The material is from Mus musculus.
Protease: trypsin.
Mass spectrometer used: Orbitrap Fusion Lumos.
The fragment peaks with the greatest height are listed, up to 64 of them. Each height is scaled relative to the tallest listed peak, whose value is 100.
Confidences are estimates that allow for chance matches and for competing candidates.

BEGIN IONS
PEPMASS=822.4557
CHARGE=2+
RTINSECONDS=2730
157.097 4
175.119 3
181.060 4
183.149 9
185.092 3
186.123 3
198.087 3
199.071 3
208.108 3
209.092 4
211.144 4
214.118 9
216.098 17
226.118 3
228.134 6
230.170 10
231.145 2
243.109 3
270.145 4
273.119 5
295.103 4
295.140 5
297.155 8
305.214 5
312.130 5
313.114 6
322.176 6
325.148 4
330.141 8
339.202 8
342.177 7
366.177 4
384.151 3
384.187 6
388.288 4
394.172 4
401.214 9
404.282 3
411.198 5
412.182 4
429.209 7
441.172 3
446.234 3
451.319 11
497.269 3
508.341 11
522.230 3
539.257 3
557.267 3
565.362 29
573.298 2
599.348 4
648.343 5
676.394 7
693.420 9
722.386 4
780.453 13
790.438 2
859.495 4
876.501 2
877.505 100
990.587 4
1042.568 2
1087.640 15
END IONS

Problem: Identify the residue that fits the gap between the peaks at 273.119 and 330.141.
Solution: The gap equals 57.022 and corresponds to glycine (G), which has a residue mass of 57.021.

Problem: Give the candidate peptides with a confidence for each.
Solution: SQGGVQPIPSQGGK(+304.21) - 99%

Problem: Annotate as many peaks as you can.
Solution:
| m/z | ion |
|---|---|
| 877.505 | y6 |
| 565.362 | y3 |
| 216.098 | b2 |
| 1087.640 | y8 |
| 780.453 | y5 |
| 451.319 | y1 |
| 508.341 | y2 |
| 401.214 | a5 |
| 693.420 | y4 |
| 183.149 | internal-PI-CO |
| 214.118 | internal-GGV |
| 330.141 | b4 |
| 339.202 | internal-QPI |
| 676.394 | y4-NH3 |
| 429.209 | b5 |
| 342.177 | internal-QGGV |
| 228.134 | internal-VQ |
| 313.114 | b4-NH3 |
| 305.214 | tag ion |
| 411.198 | b5-H2O |
| 273.119 | b3 |
| 312.130 | b4-H2O |
| 859.495 | y6-H2O |
| 412.182 | b5-NH3 |
| 157.097 | internal-GV |
| 990.587 | y7 |
| 599.348 | y9-H2O 2+ |
| 211.144 | internal-PI |
| 243.109 | internal-QGG |
| 199.071 | b2-NH3 |
| 539.257 | b6-H2O |
| 198.087 | b2-H2O |
| 557.267 | b6 |
| 185.092 | internal-PS |
| 226.118 | internal-QP |

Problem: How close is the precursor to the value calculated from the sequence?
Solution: From the calculated m/z, 822.4554, an error of +0.3 ppm follows.

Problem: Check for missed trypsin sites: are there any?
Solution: No missed cleavages.

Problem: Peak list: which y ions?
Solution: y1, y2, y3, y4, y5, y6, y7 and y8.